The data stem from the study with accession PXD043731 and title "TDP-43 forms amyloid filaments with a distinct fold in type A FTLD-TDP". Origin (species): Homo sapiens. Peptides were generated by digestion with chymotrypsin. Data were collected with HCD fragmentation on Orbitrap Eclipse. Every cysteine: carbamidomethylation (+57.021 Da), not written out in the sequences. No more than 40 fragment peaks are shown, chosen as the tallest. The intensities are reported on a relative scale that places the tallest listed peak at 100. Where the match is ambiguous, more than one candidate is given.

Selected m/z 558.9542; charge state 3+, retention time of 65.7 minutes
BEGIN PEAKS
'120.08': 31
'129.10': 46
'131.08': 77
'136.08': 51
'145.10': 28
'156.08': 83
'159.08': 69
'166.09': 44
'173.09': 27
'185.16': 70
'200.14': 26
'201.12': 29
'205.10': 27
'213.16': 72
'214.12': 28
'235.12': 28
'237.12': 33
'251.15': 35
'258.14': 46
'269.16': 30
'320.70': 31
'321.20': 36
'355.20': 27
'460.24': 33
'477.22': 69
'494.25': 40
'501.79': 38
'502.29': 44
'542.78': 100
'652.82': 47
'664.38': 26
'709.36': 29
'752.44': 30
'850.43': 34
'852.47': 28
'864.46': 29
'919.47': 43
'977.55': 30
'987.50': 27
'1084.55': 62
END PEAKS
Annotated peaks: y1 (166.09) | y2 (237.12) | y8 (850.43) | y9 (987.50) | y9(2+) (494.25) | y10 (1084.55) | y10(2+) (542.78) | y12(2+) (652.82) | y13(2+) (709.36) | b2 (159.08) | b3 (258.14) | a2 (131.08) | internal VI-CO (185.16) | internal VI (213.16) | internal PH (235.12) | Imm-F (120.08) | Imm-Y (136.08)
Suggested sequence: SAVIGYPHDIKGEAAF [99%]
Mods: none
Elemental formula: C77H115N19O23
Calculated monoisotopic mass: 1673.8413 Da
Precursor mass error: -0.3 ppm
Share of listed intensity explained: 51%
Cleavages seen: 8 of 15
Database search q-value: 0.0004
Organism: Homo sapiens
Measured neutral mass: 1673.841 Da
Termini: one end was not made by the enzyme